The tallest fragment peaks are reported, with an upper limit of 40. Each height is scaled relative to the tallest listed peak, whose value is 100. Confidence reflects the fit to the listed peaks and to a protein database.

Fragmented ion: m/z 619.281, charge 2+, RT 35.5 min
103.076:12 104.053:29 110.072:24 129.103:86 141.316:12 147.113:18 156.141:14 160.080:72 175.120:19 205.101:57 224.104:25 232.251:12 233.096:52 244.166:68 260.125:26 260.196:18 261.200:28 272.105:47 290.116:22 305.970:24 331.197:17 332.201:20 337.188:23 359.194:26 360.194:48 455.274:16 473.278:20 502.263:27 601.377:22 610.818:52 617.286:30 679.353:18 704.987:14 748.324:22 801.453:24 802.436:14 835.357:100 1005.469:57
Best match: MTGLSMDGGGSPK [confident, 99%]
Mods: none
Formula: C49H84N14O19S2
Calculated monoisotopic mass: 1236.5479 Da
Matched intensity: 54%
Bond coverage: 9 of 12
Protein match: Sodium/potassium-transporting ATPase subunit gamma (FXYD2, P54710)
Taxon: Homo sapiens
Labelled peaks: imm(M) (104.053) | y1-H2O+ (129.103) | y1+ (147.113) | a2+ (205.101) | b2+ (233.096) | y2+ (244.166) | b3-H2O+ (272.105) | b3+ (290.116) | y3+ (331.197) | TGLS internal (359.194) | y6+ (502.263) | y7+ (617.286) | y8+ (748.324) | y9+ (835.357) | y11+ (1005.469)

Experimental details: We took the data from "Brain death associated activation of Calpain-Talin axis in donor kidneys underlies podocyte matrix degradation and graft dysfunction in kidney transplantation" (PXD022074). Derived from Homo sapiens. Enzyme: trypsin. Recorded on Q Exactive HF.